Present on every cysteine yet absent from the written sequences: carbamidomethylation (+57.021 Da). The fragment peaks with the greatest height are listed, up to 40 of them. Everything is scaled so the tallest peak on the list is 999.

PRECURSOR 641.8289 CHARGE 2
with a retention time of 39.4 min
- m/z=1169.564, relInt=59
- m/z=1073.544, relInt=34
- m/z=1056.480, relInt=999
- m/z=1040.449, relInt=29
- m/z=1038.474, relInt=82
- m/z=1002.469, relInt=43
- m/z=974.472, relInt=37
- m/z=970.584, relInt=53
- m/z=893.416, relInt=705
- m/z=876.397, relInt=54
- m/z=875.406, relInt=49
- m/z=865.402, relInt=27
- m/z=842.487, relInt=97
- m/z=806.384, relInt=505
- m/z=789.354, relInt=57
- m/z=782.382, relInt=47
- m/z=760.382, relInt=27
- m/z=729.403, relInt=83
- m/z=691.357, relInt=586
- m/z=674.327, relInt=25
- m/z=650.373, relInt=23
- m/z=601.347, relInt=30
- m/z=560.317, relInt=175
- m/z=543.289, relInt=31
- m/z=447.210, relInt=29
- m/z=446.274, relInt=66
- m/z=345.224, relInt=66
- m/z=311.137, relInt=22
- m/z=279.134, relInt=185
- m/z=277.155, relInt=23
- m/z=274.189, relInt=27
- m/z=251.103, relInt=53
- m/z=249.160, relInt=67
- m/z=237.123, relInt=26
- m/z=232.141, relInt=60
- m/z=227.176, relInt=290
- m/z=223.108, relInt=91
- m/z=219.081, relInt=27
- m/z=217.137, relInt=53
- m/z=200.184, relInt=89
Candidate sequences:
1) LIYSN[+0.9840]MNTLGR [confident, 99%]
Chemical formula: C55H91N15O18S
Theoretical neutral mass: 1281.6387 Da
Mass error: +3.5 ppm
Matched intensity: 81%
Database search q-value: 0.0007
Source protein: Basic juvenile hormone-suppressible protein 2-like (LOC113516016, A0A6J1WMG8)
Matched peaks:
y9: 1056.480
y8: 893.416
y6: 691.357
y7: 806.384
b2: 227.176
y5: 560.317
int(YS-CO): 223.108
y9-H2O: 1038.474
int(IY-CO): 249.160
y3: 345.224
y4: 446.274
y2: 232.141
y10: 1169.564
y7-NH3: 789.354
y8-NH3: 876.397
int(YS): 251.103
y8-H2O: 875.406
y5-NH3: 543.289
y8++: 447.210
y6-NH3: 674.327
int(IY): 277.155

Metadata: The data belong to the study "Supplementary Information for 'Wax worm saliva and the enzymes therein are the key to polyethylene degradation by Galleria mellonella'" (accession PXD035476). Taxon: Galleria mellonella. The sample was digested using trypsin. Recorded on Q Exactive HF.